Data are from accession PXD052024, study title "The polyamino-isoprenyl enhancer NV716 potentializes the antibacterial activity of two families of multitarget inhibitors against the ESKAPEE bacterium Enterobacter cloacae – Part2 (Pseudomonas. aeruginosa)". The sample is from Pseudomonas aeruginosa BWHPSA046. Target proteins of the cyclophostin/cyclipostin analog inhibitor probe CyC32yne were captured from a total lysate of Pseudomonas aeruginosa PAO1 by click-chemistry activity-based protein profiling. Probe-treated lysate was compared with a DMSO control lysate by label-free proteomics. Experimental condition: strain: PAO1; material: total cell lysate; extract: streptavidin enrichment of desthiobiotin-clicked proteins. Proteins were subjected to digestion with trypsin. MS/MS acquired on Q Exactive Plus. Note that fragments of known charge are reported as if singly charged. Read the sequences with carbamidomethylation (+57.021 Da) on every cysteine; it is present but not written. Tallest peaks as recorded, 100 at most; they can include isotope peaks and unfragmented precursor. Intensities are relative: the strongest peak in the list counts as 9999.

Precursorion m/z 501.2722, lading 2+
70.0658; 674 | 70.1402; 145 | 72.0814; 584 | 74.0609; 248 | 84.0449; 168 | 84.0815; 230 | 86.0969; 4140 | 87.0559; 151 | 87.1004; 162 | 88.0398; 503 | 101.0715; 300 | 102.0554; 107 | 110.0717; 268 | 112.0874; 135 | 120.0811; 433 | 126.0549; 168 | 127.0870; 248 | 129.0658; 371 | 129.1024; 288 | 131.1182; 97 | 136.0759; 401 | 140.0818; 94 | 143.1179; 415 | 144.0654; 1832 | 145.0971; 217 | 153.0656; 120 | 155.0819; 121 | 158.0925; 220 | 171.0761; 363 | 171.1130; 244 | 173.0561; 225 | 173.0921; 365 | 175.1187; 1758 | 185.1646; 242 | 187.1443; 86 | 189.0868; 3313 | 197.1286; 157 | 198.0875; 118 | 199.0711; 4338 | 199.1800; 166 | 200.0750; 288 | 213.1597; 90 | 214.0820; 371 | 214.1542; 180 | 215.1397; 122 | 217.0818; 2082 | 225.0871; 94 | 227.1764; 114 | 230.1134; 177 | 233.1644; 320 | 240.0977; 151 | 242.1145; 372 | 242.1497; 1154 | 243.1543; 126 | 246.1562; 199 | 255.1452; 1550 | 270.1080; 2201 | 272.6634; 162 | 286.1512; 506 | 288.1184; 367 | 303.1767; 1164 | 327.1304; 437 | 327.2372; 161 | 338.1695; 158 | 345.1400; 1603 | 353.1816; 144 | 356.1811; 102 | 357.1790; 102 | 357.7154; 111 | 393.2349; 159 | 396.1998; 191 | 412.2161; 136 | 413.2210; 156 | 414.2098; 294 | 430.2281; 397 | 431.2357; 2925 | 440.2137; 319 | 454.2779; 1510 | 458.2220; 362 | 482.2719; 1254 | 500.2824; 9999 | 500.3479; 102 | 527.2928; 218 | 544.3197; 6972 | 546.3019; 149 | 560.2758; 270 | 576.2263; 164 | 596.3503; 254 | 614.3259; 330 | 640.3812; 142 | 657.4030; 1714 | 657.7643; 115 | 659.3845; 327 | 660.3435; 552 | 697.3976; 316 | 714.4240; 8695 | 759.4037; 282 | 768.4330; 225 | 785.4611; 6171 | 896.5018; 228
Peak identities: 74.06 = imm. T, 84.04 = imm. Q-NH3, 86.10 = imm. L/I, 87.10 = imm. L/I isotope, 88.04 = a1, 101.07 = imm. Q, 112.09 = imm. R-NH3, 129.07 = internal AG, 143.12 = internal GL-CO, 145.10 = internal TA-CO, 155.08 = internal TA-H2O, 158.09 = y1-NH3, 171.11 = internal GL, 173.09 = internal TA, 175.12 = y1, 189.09 = a2, 199.07 = b2-H2O, 199.18 = internal LL-CO, 200.08 = b2-H2O isotope, 214.15 = internal LQ-CO, 217.08 = b2, 227.18 = internal LL, 230.11 = internal TAG, 242.15 = internal LQ, 243.15 = internal LQ isotope, 270.11 = b3-H2O, 272.66 = y4++, 286.15 = y2-NH3, 288.12 = b3, 303.18 = y2, 327.13 = b4-H2O, 345.14 = b4, 357.72 = y6++, 393.23 = y7++, 414.21 = y3-NH3, 430.23 = a5, 431.24 = y3, 440.21 = b5-H2O, 458.22 = b5, 527.29 = y4-NH3, 544.32 = y4, 640.38 = y5-NH3, 657.40 = y5, 697.40 = y6-NH3, 714.42 = y6, 768.43 = y7-NH3, 785.46 = y7
Candidates, best first:
- DTAGLLQQR | 99%
Modifications: none; Formula: C41H72N14O15; Calculated mass: 1000.5302 Da; Precursor mass error: -0.3 ppm; Share of listed intensity explained: 68%; Bond coverage: 7 of 8; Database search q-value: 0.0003; From protein: Pyruvate dehydrogenase E1 component (aceE, Q59637); Location: 300-308; Taxon: Pseudomonas aeruginosa